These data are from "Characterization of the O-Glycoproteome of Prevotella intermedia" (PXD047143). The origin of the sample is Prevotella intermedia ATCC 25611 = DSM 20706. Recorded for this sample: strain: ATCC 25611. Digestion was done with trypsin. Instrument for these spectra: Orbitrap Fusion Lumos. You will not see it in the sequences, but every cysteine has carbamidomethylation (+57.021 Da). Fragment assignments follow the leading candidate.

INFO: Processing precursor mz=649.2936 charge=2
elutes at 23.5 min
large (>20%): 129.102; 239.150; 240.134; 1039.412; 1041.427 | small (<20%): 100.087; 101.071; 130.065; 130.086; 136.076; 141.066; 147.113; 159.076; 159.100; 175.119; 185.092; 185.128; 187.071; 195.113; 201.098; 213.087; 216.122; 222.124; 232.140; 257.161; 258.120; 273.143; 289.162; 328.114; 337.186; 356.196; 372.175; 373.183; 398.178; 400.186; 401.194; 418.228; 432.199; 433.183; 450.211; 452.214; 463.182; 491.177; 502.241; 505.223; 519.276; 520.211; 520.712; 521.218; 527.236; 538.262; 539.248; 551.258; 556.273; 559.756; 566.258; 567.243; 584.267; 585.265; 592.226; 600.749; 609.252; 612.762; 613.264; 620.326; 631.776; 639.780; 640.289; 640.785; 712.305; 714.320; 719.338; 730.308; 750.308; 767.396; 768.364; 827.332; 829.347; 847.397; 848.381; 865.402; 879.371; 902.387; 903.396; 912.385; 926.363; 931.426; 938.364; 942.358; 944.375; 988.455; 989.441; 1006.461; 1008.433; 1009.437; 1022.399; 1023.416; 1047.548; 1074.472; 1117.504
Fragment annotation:
  175.119 y1 +R
  232.140 y2 +G
  450.211 y3 +W[Dioxidation]
  551.258 y4 +T
  714.320 y5 +Y
  829.347 y6 +D
  944.375 y7 +D
  1041.427 y8 +P
  521.218 y8²⁺
  585.265 y9²⁺ +K
  257.161 b2 +QK
  584.267 b5 +PDD
  848.381 b7 +YT
  432.199 y3-H2O
  433.183 y3-NH3
  926.363 y7-H2O
  1023.416 y8-H2O
  239.150 b2-H2O
  240.134 b2-NH3
  337.186 b3-NH3
  452.214 b4-NH3
  566.258 b5-H2O
  567.243 b5-NH3
  730.308 b6-NH3
  101.071 a1
  556.273 a5
  640.289 prec-H2O²⁺
  640.785 prec-NH3²⁺
  185.092 internal PD-CO
  213.087 internal PD
  328.114 internal PDD
  491.177 internal PDDY
  592.226 internal PDDYT
  136.076 imm(Y)
Proposed peptide: QKPDDYTW[Dioxidation]GR, strong, 90%
Mods: dioxidation on W8
Calculated mass: 1296.5735 Da
Mass error: -0.6 ppm
Backbone bonds with an ion: 9 of 9
Observed mass: 1296.573 Da
Order not shown by the fragments: none